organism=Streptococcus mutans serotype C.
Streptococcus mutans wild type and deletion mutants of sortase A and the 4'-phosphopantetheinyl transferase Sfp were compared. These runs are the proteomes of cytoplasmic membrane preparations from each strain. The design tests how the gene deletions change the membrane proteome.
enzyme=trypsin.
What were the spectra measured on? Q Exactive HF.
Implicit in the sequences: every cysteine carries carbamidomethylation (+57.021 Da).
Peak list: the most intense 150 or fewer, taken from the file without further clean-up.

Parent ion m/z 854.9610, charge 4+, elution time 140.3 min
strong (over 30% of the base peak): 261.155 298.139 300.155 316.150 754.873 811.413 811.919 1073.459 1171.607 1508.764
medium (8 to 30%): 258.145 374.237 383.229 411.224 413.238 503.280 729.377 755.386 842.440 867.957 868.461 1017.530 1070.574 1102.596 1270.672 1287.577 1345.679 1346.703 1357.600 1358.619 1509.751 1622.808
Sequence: LDSILSGKLDEVIDALILYDQTQKLEELNK, probability 90%
Elemental formula: C152H254N36O52; Calculated monoisotopic mass: 3415.8338 Da; Precursor error: -5.5 ppm; Explained intensity: 57%; Bonds covered: 12 of 29; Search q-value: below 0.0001; Source protein: Peptide chain release factor 1 (prfA, Q8DU64); Residues: 330-359; Stretches of unproven order: L1-S3, I4-E11, D14-L16, D20-Q21, T22-E26, N29-K30
Fragment matches: y13++ (811.413), b3 (316.150), y12++ (754.873), y2 (261.155), b11 (1171.607), b3-H2O (298.139), y13++ isotope (811.919), y11 (1345.679), y9 (1102.596), b12 (1270.672), y14++ (867.957), y3 (374.237), y14++ isotope (868.461), y17++ (1017.530), y4 (503.280), b4-H2O (411.224), internal IDAL (413.238)